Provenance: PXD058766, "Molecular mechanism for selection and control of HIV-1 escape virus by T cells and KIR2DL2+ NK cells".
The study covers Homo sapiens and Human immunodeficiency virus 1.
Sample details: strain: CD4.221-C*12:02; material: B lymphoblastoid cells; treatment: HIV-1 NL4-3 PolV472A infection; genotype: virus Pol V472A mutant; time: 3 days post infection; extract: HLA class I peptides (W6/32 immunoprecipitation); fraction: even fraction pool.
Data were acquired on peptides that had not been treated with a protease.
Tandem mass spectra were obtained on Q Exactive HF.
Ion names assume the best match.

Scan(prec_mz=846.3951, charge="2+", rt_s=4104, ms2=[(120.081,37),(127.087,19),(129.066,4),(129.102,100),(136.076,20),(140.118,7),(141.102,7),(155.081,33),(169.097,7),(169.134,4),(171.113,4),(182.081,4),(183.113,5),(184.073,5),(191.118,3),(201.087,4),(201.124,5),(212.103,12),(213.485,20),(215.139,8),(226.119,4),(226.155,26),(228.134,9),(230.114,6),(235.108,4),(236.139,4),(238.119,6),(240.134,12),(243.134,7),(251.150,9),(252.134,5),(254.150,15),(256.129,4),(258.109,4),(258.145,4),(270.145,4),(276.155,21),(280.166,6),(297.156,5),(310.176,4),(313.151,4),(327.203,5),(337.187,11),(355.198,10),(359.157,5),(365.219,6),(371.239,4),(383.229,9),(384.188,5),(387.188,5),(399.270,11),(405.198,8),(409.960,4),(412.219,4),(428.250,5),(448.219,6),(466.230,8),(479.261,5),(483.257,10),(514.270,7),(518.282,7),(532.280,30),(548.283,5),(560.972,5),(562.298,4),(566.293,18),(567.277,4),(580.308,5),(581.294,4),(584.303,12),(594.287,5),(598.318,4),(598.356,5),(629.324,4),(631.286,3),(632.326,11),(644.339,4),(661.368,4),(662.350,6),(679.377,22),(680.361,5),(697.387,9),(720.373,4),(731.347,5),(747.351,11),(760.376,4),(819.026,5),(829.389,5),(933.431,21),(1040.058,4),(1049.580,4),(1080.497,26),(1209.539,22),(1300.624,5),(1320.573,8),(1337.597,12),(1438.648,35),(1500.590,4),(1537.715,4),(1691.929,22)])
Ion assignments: 276.16 y2 +KE | 405.20 y3 +E | 518.28 y4 +L | 632.33 y5 +N | 747.35 y6 +D | 933.43 y7 +W | 1080.50 y8 +F | 1209.54 y9 +E | 1337.60 y10 +Q | 1438.65 y11 +T | 1537.72 y12 +V | 155.08 b2 +GP | 254.15 b3 +V | 355.20 b4 +T | 483.26 b5 +Q | 258.15 y2-H2O | 387.19 y3-H2O | 1320.57 y10-NH3 | 236.14 b3-H2O | 337.19 b4-H2O | 466.23 b5-NH3 | 594.29 b6-H2O | 127.09 a2 | 226.16 a3 | 327.20 a4 | 359.16 internal-TQE | 120.08 F immonium
Putative peptide: GPVTQEFWDNLEKE
Match confidence: fairly confident
Other contenders: none found
Modified residues: none | Chemical formula: C76H110N18O26 | Error: -4.9 ppm | Explained intensity: 39% | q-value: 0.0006 | Order not fixed by the main ion series: G1-P2, K13-E14